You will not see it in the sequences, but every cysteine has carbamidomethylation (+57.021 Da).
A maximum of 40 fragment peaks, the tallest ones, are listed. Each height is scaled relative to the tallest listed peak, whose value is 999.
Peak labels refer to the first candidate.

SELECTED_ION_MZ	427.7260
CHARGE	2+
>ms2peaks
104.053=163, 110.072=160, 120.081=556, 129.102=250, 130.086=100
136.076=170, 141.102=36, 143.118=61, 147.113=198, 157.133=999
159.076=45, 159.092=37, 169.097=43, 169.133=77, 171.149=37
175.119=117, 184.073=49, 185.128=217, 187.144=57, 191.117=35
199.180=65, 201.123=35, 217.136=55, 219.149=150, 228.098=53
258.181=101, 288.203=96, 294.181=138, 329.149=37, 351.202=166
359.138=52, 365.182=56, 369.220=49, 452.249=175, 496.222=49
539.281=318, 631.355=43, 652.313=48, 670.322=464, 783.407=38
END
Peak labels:
* 147.113 = y1+
* 294.181 = y2+
* 351.202 = y3+
* 452.249 = y4+
* 539.281 = y5+
* 670.322 = y6+
* 783.407 = y7+
* 185.128 = b2+
* 129.102 = y1-H2O+
* 130.086 = y1-NH3+
* 652.313 = y6-H2O+
* 157.133 = a2+
* 159.076 = int. TG
* 104.053 = imm. M
* 120.081 = imm. F
Sequences that fit:
- ALMSTGFK (0.99)
Modifications: none | Monoisotopic mass: 853.4368 Da | Backbone bonds with an ion: 7 of 7 | Observed mass: 853.437 Da | Order not fixed by the main ion series: none

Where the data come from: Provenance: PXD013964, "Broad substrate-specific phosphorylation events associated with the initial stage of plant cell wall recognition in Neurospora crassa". Derived from Neurospora crassa. Sample conditions: strain: FGSC 2489; genotype: wild type; medium: Vogel's salts, pre-grown on 2% sucrose; treatment: glucomannodextrins; dose: 2 mM; time: 2 minute. The sample was digested using trypsin. Instrument = Q Exactive.